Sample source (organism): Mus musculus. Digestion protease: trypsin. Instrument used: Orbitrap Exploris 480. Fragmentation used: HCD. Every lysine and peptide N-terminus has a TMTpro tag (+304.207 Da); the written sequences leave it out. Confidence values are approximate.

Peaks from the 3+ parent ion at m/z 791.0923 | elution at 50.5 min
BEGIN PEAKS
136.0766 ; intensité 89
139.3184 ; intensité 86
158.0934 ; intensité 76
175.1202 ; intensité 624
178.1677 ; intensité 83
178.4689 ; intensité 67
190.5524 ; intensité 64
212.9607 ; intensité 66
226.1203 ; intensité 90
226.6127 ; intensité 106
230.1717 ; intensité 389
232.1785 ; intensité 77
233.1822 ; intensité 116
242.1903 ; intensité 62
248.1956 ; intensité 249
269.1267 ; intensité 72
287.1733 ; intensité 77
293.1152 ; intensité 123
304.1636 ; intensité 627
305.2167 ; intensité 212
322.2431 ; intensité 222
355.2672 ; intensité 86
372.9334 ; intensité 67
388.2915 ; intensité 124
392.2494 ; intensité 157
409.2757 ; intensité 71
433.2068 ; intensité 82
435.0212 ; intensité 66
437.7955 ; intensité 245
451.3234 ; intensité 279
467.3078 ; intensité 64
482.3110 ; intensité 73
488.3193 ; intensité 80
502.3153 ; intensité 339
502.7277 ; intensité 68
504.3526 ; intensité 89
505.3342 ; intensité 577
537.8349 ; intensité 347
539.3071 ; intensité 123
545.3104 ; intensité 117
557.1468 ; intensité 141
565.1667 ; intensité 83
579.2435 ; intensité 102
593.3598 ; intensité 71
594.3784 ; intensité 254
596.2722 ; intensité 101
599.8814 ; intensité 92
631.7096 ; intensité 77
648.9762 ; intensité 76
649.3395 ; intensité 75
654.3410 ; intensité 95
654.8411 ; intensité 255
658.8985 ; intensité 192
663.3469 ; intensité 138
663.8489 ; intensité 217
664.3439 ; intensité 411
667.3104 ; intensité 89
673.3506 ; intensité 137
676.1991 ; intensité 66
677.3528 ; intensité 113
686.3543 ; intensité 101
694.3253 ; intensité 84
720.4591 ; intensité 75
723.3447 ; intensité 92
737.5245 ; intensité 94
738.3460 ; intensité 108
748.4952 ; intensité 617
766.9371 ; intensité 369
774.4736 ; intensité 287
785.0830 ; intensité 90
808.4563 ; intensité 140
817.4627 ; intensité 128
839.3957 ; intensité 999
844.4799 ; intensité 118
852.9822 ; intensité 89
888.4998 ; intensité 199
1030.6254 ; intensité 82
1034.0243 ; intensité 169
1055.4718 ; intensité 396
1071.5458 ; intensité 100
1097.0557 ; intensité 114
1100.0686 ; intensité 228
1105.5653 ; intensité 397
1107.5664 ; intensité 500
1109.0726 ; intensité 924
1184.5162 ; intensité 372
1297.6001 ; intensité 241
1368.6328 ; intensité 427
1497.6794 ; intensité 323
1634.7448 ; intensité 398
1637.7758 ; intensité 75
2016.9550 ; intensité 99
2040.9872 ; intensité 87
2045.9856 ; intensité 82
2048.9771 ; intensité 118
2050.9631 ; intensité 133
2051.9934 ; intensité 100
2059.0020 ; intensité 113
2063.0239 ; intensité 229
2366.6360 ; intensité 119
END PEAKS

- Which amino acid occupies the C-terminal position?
  Arginine, i.e. R.

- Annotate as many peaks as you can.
  y7+ = 839.3957, y2+ = 304.1636, y1+ = 175.1202, y12+ = 1368.6328, y14+ = 1634.7448, y9+ = 1055.4718, y10+ = 1184.5162, b8++ = 766.9371, b4++ = 537.8349, b3++ = 502.3153, y13+ = 1497.6794, b5++ = 594.3784, b2++ = 437.7955, y11+ = 1297.6001, whole tag = 305.2167, b11++ = 888.4998, b6++ = 658.8985, b9-H2O++ = 808.4563, b9++ = 817.4627, internal YE = 293.1152, y6+ = 738.3460, y4-NH3+ = 579.2435, y4+ = 596.2722, b1+ = 737.5245, precursor-H2O+++ = 785.0830, y5+ = 667.3104, imm. Y = 136.0766, b10++ = 852.9822, y3+ = 433.2068, y1-NH3+ = 158.0934

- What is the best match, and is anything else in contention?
  - KHEAIETDTAAYEER | 99%

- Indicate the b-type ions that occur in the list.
  b1, b2, b3, b4, b5, b6, b8, b9, b10 and b11.

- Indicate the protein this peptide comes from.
  Spectrin beta chain, erythrocytic (Sptb, P15508), residues 455 to 469.